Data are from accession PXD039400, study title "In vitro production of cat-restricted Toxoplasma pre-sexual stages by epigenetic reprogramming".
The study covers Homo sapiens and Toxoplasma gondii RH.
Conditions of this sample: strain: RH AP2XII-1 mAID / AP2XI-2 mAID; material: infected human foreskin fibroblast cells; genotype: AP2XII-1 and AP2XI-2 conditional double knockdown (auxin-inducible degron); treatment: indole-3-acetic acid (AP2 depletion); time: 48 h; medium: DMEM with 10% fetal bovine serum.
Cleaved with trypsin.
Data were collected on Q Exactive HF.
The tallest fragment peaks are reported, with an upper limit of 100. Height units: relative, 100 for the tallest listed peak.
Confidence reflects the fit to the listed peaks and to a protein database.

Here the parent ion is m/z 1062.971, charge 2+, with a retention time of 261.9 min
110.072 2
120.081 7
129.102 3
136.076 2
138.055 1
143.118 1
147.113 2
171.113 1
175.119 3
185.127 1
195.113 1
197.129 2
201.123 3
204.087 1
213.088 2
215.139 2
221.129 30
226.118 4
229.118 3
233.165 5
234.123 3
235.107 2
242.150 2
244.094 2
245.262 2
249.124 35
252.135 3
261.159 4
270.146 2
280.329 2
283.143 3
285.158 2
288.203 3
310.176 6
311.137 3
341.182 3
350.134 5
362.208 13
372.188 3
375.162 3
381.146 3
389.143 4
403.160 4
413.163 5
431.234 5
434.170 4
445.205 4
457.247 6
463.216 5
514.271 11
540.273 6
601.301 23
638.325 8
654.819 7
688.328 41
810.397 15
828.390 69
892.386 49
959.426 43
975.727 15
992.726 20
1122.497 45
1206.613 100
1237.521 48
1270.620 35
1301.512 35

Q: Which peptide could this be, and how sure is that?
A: TFIFSDLDYMGM(ox)SSGFYK
Chance of being right: 95%

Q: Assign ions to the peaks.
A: 147.113 is y1, 310.176 is y2, 457.247 is y3, 514.271 is y4, 601.301 is y5, 688.328 is y6, 892.386 is y8, 1301.512 is y11, 249.124 is b2, 362.208 is b3, 129.102 is y1-H2O, 828.390 is y8-CH4SO, 959.426 is y9-CH4SO, 1122.497 is y10-CH4SO, 1237.521 is y11-CH4SO, 221.129 is a2, 350.134 is internal FSD, 463.216 is internal IFSD, 120.081 is imm(F), 136.076 is imm(Y)

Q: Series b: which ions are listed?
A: b2 and b3.

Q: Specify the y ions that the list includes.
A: y1, y2, y3, y4, y5, y6, y8 and y11.